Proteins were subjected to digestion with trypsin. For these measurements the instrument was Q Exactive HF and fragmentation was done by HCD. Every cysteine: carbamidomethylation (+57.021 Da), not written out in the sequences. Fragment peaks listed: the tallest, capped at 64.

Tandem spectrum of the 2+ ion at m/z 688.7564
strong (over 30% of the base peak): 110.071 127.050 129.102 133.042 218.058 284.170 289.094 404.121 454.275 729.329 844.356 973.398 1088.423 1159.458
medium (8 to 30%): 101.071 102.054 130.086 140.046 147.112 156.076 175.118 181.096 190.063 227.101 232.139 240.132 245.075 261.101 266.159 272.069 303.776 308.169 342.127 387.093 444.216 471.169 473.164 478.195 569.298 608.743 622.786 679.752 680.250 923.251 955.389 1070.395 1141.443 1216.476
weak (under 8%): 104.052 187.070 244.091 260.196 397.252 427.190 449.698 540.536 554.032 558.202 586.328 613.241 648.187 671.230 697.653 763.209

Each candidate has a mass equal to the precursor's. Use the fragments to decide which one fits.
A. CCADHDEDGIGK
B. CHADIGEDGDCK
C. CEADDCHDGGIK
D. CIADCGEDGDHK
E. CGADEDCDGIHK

(E)
Matched b and y ions: 3 for A, 4 for B, 4 for C, 4 for D and 17 for E.

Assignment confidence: fairly high
Fragment matches:
imm E	102.054
imm H	110.071
y1-H2O	129.102
y1-NH3	130.086
a1	133.042
y1	147.112
int. AD	187.070
a2	190.063
b2	218.058
int. GAD	244.091
int. DE	245.075
a3	261.101
y2-H2O	266.159
y2	284.170
b3	289.094
int. GIH	308.169
y3	397.252
b4	404.121
y4	454.275
y8-H2O++	478.195
y5	569.298
y11++	608.743
b6	648.187
p-H2O++	679.752
p-NH3++	680.250
y6	729.329
y7	844.356
b8	923.251
y8-H2O	955.389
y8	973.398
y9	1088.423
y10-H2O	1141.443
y10	1159.458
y11	1216.476